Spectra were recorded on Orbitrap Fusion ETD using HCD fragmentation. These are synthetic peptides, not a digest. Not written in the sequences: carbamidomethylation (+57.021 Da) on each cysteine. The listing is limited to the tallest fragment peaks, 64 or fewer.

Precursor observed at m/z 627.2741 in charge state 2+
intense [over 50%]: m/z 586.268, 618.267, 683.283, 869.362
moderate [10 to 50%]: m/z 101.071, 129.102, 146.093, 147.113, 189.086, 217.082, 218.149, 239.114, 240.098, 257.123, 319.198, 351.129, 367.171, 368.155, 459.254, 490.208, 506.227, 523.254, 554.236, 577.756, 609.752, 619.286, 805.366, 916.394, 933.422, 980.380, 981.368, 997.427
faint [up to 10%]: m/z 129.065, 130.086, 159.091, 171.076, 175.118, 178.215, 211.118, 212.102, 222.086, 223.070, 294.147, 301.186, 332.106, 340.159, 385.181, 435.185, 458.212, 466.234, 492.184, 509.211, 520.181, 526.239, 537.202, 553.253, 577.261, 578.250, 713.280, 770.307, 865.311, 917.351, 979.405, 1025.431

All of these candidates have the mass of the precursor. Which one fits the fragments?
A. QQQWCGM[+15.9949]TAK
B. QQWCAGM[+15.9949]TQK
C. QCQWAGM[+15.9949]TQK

A

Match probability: 99%
Matched peaks:
ion	m/z
y1+	147.113
y2+	218.149
y3+	319.198
y4+	466.234
y5+	523.254
y6+	683.283
y7+	869.362
y7++	435.185
y8+	997.427
b2+	257.123
b3+	385.181
y1-H2O+	129.102
y1-NH3+	130.086
y3-H2O+	301.186
y5-CH4SO+	459.254
y5-NH3+	506.227
y6-CH4SO+	619.286
y7-CH4SO+	805.366
y8-CH4SO+	933.422
y8-H2O+	979.405
y8-H2O++	490.208
b2-H2O+	239.114
b2-NH3+	240.098
b3-H2O+	367.171
b3-NH3+	368.155
b4-H2O+	553.253
b4-NH3+	554.236
b5-H2O+	713.280
b6-H2O+	770.307
a1+	101.071
precursor-H2O++	618.267
imm(W)	159.091